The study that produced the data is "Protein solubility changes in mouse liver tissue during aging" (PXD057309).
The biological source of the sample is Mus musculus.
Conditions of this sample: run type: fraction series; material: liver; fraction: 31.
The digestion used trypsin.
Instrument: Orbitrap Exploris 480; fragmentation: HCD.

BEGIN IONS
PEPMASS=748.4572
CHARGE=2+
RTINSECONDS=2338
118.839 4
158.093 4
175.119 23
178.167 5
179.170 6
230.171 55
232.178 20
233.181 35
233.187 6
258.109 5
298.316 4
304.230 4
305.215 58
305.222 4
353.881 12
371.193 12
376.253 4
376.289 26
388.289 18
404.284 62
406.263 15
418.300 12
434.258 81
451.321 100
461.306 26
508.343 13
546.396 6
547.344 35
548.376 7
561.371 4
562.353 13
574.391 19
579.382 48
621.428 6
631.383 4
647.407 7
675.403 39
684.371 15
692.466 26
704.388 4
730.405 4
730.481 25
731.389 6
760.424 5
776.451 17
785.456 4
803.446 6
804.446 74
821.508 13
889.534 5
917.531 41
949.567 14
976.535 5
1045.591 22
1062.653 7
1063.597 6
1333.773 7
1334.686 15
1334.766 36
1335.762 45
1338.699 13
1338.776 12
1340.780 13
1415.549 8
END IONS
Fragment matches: 451.321 is y1 +K(tmtpro) | 579.382 is y2 +Q | 692.466 is y3 +I | 821.508 is y4 +E | 949.567 is y5 +Q | 1062.653 is y6 +I | 434.258 is b1 +(tmtpro)-E | 547.344 is b2 +I | 675.403 is b3 +Q | 804.446 is b4 +E | 917.531 is b5 +I | 1045.591 is b6 +Q | 561.371 is y2-H2O | 562.353 is y2-NH3 | 406.263 is a1 | 647.407 is a3 | 776.451 is a4 | 889.534 is a5 | 258.109 is internal QE | 371.193 is internal IQE | 305.215 is whole tag
Proposed peptide: (tmtpro)-EIQEIQK(tmtpro) - tentative; alternatively (tmtpro)-ELQELQK(tmtpro) - tentative